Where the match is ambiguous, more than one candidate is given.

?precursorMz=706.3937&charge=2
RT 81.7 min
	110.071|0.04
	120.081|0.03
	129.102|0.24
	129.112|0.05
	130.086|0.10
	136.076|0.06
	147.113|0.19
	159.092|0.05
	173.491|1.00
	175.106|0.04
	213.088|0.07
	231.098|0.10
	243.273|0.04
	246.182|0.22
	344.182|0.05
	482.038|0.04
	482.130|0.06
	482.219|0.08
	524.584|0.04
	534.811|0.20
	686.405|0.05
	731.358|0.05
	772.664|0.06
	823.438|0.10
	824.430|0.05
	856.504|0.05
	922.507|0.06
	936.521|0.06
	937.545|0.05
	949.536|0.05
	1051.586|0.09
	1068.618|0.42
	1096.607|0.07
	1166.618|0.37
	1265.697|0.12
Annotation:
* 147.113 = y1 +K
* 246.182 = y2 +V
* 686.405 = y6
* 1068.618 = y9 +PER
* 534.811 = y9^2+
* 231.098 = b2 +[Formyl]-TT
* 344.182 = b3 +L
* 823.438 = b7
* 936.521 = b8 +L
* 1166.618 = b10 +TE
* 1265.697 = b11 +V
* 129.102 = y1-H2O
* 130.086 = y1-NH3
* 1051.586 = y9-NH3
* 213.088 = b2-H2O
Assignment: [Formyl]-TTLPERPLTEVK (0.85); or anything else (0.15)
Formula: C62H106N16O21
Calculated mass: 1410.7718 Da
Precursor error: +0.7 ppm
Intensity explained: 55%
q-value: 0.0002
Species: Homo sapiens
Measured neutral mass: 1410.773 Da

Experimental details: The material is from Homo sapiens. Sample conditions: material: immortalized podocytes, streptavidin pulldown; treatment: BioID bait Cdc42; genotype: wild type. The protease used was trypsin. The instrument in this experiment was Orbitrap Fusion.